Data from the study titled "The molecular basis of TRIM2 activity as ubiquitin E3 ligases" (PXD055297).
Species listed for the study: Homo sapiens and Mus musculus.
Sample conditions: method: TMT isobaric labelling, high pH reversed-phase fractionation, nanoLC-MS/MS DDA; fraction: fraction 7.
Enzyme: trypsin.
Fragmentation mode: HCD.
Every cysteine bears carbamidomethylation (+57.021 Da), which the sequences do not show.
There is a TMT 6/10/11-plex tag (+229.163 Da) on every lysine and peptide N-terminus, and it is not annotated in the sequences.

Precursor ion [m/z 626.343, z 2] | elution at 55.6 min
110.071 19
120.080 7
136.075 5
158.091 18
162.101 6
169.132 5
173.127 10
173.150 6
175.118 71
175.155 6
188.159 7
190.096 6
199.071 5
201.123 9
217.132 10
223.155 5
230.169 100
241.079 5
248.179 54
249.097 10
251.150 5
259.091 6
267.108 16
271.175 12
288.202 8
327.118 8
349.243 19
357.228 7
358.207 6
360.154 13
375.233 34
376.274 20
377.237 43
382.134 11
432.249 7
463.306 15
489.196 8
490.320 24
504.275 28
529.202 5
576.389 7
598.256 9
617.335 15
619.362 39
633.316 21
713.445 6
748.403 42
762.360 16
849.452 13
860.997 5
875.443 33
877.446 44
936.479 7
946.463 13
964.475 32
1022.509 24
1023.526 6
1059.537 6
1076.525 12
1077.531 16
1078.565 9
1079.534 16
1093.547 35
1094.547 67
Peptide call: FIEEESLR (prob. 99%)
Mods: only the fixed ones
Intensity explained: 59%
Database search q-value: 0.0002
From protein: FERRY endosomal RAB5 effector complex subunit 3 (Ferry3, Q91YN0)
Location: 68-75
Neutral mass: 1250.671 Da
Fragment matches:
y1: 175.118
y2: 288.202
y3: 375.233
y4: 504.275
y5: 633.316
y6: 762.360
y7: 875.443
b1: 377.237
b2: 490.320
b3: 619.362
b4: 748.403
b5: 877.446
b6: 964.475
y1-NH3: 158.091
y2-NH3: 271.175
y3-NH3: 358.207
b6-H2O: 946.463
a1: 349.243
a5: 849.452
a6: 936.479
precursor-H2O²⁺: 617.335
int(SL-CO): 173.127
int(SL): 201.123
int(EE-H2O): 241.079
int(EE): 259.091
imm F: 120.080
whole tag: 230.169